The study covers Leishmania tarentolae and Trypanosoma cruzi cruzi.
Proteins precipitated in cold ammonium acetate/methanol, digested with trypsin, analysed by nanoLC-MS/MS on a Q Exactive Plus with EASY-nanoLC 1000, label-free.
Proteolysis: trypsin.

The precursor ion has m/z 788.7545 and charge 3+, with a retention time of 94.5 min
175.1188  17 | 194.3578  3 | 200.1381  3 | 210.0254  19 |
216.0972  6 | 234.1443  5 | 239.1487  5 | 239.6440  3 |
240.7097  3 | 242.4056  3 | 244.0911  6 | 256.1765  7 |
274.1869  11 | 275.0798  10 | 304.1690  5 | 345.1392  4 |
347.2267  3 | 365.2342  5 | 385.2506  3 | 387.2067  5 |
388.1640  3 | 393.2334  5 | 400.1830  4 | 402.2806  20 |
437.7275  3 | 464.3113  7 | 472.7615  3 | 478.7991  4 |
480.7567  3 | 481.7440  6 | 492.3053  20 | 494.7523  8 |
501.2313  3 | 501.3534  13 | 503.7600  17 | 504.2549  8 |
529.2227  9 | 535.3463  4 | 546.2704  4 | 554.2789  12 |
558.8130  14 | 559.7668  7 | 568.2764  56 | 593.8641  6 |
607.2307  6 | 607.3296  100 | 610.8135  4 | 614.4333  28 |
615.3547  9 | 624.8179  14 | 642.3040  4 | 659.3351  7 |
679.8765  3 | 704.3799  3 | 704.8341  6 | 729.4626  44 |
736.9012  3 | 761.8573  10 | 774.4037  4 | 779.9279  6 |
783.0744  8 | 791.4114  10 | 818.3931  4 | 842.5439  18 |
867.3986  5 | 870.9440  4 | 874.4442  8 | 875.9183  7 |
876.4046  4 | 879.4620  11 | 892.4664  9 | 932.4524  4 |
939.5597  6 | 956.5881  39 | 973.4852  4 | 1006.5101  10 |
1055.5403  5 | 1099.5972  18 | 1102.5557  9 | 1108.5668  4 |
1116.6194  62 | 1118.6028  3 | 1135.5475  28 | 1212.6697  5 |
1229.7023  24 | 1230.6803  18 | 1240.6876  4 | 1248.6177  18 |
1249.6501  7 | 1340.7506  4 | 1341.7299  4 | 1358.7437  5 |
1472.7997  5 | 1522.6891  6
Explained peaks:
m/z 175.12: y1
m/z 216.10: TN internal
m/z 239.15: b2-NH3
m/z 244.09: NE internal
m/z 256.18: b2
m/z 274.19: y2
m/z 275.08: C[+57.0215]N internal
m/z 304.17: b5++
m/z 345.14: TNE internal
m/z 365.23: y6++
m/z 385.25: y3-NH3
m/z 387.21: b7-H2O++
m/z 388.16: LC[+57.0215]N internal
m/z 393.23: b3
m/z 400.18: PSTN internal
m/z 402.28: y3
m/z 437.73: b8-H2O++
m/z 464.31: a4
m/z 478.80: y8++
m/z 492.31: b4
m/z 494.75: b9-H2O++
m/z 501.35: y4
m/z 503.76: b9++
m/z 529.22: PSTNE internal
m/z 558.81: y9++
m/z 559.77: b10-NH3++
m/z 568.28: b10++
m/z 607.33: b5
m/z 614.43: y5
m/z 615.35: y10++
m/z 624.82: b11++
m/z 642.30: PSTNEL internal
m/z 679.88: y11++
m/z 704.38: b6
m/z 704.83: b12++
m/z 729.46: y6
m/z 736.90: y12++
m/z 761.86: b13++
m/z 783.07: precursor-NH3+++
m/z 791.41: b7
m/z 818.39: b14++
m/z 842.54: y7
m/z 867.40: b15-NH3++
m/z 870.94: y15-NH3++
m/z 874.44: b8-H2O
m/z 875.92: b15++
m/z 879.46: y15++
m/z 892.47: b8
m/z 932.45: b16++
m/z 939.56: y8-NH3
m/z 956.59: y8
m/z 1006.51: b9
m/z 1099.60: y9-NH3
m/z 1116.62: y9
m/z 1135.55: b10
m/z 1212.67: y10-NH3
m/z 1229.70: y10
m/z 1341.73: y11-NH3
m/z 1358.74: y11
m/z 1472.80: y12
m/z 1522.69: b13
Putative IDs:
  VRHVDPSTNELC[+57.0215]NLDLVKVR | 99%
Modifications: carbamidomethylation on C12; Calculated mass: 2363.2380 Da; Error: +1.6 ppm; Backbone bonds with an ion: 18 of 19; Observed mass: 2363.242 Da; Order not shown by the fragments: V1-R2